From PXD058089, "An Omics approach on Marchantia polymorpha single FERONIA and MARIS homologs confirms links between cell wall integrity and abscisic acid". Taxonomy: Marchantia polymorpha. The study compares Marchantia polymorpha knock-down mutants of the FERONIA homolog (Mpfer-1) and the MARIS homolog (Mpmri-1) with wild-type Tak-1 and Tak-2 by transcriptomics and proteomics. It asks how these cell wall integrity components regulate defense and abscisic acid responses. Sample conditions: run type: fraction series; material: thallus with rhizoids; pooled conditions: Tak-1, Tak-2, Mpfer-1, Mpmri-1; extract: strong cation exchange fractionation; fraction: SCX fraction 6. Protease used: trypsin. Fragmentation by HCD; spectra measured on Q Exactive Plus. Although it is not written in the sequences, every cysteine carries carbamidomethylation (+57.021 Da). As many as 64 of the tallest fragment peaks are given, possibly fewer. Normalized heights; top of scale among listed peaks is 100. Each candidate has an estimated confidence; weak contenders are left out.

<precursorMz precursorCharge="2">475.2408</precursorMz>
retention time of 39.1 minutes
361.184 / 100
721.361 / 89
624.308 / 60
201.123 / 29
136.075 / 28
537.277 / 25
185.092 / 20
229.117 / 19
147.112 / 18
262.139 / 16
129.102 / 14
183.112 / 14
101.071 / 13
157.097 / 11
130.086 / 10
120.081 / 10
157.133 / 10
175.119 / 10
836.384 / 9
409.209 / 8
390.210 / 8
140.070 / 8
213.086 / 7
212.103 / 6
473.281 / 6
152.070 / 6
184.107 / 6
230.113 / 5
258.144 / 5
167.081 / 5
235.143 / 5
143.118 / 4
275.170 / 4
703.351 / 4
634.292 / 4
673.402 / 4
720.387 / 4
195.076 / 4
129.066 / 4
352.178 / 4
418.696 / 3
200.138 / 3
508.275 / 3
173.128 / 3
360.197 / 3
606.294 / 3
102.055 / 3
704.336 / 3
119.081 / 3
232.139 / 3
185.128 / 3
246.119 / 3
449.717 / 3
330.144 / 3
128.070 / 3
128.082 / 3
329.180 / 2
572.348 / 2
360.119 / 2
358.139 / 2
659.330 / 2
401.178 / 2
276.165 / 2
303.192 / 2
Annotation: 175.119 y1 | 276.165 y2 | 390.210 y3 | 537.277 y4 | 624.308 y5 | 721.361 y6 | 361.184 y6(2+) | 836.384 y7 | 418.696 y7(2+) | 229.117 b2 | 606.294 y5-H2O | 703.351 y6-H2O | 704.336 y6-NH3 | 352.178 y6-H2O(2+) | 201.123 a2 | 157.097 PS-CO internal | 167.081 PS-H2O internal | 185.092 PS internal | 213.086 DP internal | 120.081 immonium F
First choice: IDPSFNTR (confidence 99%)
Mods: none; Elemental formula: C41H64N12O14; Monoisotopic mass: 948.4665 Da; Intensity explained: 62%; Bonds covered: 7 of 7; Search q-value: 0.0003; Precursor neutral mass: 948.467 Da; Stretches of unproven order: none